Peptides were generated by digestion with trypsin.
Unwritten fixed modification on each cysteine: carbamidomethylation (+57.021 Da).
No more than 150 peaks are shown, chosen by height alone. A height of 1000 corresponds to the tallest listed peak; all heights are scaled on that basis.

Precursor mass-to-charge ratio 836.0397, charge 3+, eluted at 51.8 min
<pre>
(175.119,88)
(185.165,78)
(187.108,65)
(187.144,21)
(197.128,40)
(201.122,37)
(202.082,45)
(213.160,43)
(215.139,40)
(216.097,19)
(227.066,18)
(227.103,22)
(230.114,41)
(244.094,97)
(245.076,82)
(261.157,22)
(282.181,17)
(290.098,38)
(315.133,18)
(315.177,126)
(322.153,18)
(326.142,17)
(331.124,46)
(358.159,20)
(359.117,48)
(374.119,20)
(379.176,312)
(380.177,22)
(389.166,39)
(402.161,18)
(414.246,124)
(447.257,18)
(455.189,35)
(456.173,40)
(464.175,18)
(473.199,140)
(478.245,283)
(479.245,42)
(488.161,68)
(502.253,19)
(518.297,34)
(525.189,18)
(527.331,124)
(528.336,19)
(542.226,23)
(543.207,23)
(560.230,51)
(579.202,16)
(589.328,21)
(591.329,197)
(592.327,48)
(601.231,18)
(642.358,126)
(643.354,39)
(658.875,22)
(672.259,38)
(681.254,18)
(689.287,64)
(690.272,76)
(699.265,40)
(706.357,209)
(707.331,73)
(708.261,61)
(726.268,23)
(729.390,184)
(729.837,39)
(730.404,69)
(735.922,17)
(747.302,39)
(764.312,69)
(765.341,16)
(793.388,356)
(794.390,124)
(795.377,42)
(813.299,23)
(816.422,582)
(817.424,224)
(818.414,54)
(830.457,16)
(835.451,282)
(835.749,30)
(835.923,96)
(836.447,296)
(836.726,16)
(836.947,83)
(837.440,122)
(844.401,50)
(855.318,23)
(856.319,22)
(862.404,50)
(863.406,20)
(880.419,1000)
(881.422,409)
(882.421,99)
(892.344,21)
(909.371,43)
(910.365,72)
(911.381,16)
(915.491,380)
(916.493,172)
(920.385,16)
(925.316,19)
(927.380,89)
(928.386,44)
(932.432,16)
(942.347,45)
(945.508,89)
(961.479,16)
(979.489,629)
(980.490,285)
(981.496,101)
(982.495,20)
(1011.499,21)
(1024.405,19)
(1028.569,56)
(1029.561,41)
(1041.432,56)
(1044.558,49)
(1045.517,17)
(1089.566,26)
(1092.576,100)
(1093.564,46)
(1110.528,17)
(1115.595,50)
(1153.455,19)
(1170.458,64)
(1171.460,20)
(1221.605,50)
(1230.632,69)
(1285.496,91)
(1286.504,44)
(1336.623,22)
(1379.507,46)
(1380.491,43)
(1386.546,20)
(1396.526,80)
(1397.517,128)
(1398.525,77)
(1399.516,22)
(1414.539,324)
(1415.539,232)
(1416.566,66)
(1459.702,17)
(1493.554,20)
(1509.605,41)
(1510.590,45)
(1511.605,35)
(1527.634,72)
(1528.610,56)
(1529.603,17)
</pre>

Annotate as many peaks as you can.
175.119: y1 +R | 322.153: y2 +M(ox) | 379.176: y3 +G | 478.245: y4 +V | 591.329: y5 +I | 706.357: y6 +D | 793.388: y7 +S | 880.419: y8 +S | 979.489: y9 +V | 1092.576: y10 +I | 1221.605: y11 +E | 1336.623: y12 +D | 230.114: b3 +AAS | 473.199: b5 +NE | 560.230: b6 +S | 764.312: b8 +FG | 927.380: b9 +Y | 1041.432: b10 +N | 1170.458: b11 +E | 1285.496: b12 +D | 1414.539: b13 +E | 1527.634: b14 +I | 315.177: y3-CH4SO | 414.246: y4-CH4SO | 527.331: y5-CH4SO | 642.358: y6-CH4SO | 729.390: y7-CH4SO | 816.422: y8-CH4SO | 862.404: y8-H2O | 915.491: y9-CH4SO | 961.479: y9-H2O | 1028.569: y10-CH4SO | 326.142: b4-H2O | 455.189: b5-H2O | 456.173: b5-NH3 | 542.226: b6-H2O | 543.207: b6-NH3 | 689.287: b7-H2O | 690.272: b7-NH3 | 747.302: b8-NH3 | 909.371: b9-H2O | 910.365: b9-NH3 | 1024.405: b10-NH3 | 1153.455: b11-NH3 | 1396.526: b13-H2O | 1397.517: b13-NH3 | 1509.605: b14-H2O | 1510.590: b14-NH3 | 1386.546: a13 | 185.165: int IV-CO | 187.108: int VS | 202.082: int SN | 213.160: int IV | 216.097: int NE-CO | 227.066: int ED-H2O | 244.094: int NE | 245.076: int ED | 290.098: int SSD | 331.124: int SNE | 358.159: int DEI | 359.117: int NED | 374.119: int EDE | 389.166: int VSSD | 402.161: int ASNE | 464.175: int GYNE | 488.161: int NEDE | 380.177: y3+i | 479.245: y4+i | 528.336: y5-CH4SO+i | 592.327: y5+i | 794.390: y7+i | 817.424: y8-CH4SO+i | 863.406: y8-H2O+i | 881.422: y8+i | 882.421: y8+2i | 916.493: y9-CH4SO+i | 928.386: b9+i | 980.490: y9+i | 981.496: y9+2i | 982.495: y9+3i | 1171.460: b11+i | 1286.504: b12+i | 1398.525: b13-NH3+i | 1415.539: b13+i | 1511.605: b14-NH3+i

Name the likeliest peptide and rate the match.
AASNESFGYNEDEIVSSDIVGM(ox)R (confidence 99%)

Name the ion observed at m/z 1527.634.
That peak, m/z 1527.634, is b14: the first 14 residues (AASNESFGYNEDEI), charge 1+.

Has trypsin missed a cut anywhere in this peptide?
Zero missed sites.

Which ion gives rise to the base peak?
Peak at m/z 880.419, assigned y8: the last 8 residues (SSDIVGMR), charge 1+.